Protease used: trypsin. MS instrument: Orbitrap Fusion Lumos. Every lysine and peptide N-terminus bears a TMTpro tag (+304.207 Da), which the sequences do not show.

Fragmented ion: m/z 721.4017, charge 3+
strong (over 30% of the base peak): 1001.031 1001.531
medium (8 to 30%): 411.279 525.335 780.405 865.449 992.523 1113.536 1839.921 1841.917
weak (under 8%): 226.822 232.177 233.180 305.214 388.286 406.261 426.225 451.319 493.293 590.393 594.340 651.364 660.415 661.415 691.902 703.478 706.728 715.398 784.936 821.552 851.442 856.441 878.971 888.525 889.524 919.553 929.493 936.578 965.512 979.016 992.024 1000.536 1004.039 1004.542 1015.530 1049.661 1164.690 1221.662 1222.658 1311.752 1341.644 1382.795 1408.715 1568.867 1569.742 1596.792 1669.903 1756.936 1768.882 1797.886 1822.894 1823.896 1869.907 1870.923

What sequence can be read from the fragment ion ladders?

From precursor m/z 721.4017 and charge 3+, the neutral mass comes to 2161.183 Da.

y-ion ladder, read starting at the C-terminus, from H2O plus a proton (19.018):
y1 451.319: +432.301 = K(+304.21)
y(n) 821.552: +370.233 = residues not identified by this step
y(n) 936.578: +115.026 = D
y(n) 1049.661: +113.083 = L/I
y(n) 1164.690: +115.029 = D
y(n) 1311.752: +147.062 = F
y(n) 1382.795: +71.043 = A
y(n) 1568.867: +186.072 = tentatively W, or A + D, or E + G, order unknown
y(n) 1669.903: +101.036 = T
y(n) 1756.936: +87.033 = S
How far from the last y ion to MH+? 405.25 = T with the terminal +304.21

Starting from a proton (1.007), the b series reads from the N-terminus:
b1 406.261: +405.254 = T with the terminal +304.21
b2 493.293: +87.032 = S
b3 594.340: +101.047 = T
b4 651.364: +57.024 = G
b5 780.405: +129.041 = E
b6 851.442: +71.037 = A
b8 1113.536: +262.094 = tentatively D + F, or M + M, order unknown
b10 1341.644: +228.108 = tentatively D + L/I, or E + V, or M + P, order unknown

Sequence with mass gaps: TSTGEAFDLD[370.233 Da]K. Leu and Ile weigh the same, so both are written L.

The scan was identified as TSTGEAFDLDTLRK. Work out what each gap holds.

TLR weighs 370.233, for the gap of 370.233.
Total: 2161.188 Da calculated, 2161.183 Da from the precursor.

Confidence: 0.99
What each peak is:
- 525.34: y(6)^2+
- 411.28: y(4)^2+
- 1113.54: b(8)
- 780.41: b(5)
- 451.32: y(1)
- 1341.64: b(10)
- 851.44: b(6)
- 406.26: b(1)
- 878.97: y(13)^2+
- 821.55: y(4)
- 305.21: whole tag
- 1049.66: y(6)
- 715.40: p-H2O^3+
- 590.39: y(2)-NH3
- 1568.87: y(11)
- 1382.80: y(9)
- 691.90: y(9)^2+
- 493.29: b(2)
- 1756.94: y(13)
- 1311.75: y(8)
- 1164.69: y(7)
- 936.58: y(5)
- 856.44: b(13)^2+
- 594.34: b(3)
- 784.94: y(11)^2+
- 919.55: y(5)-NH3
- 1669.90: y(12)
- 651.36: b(4)
- 703.48: y(3)-NH3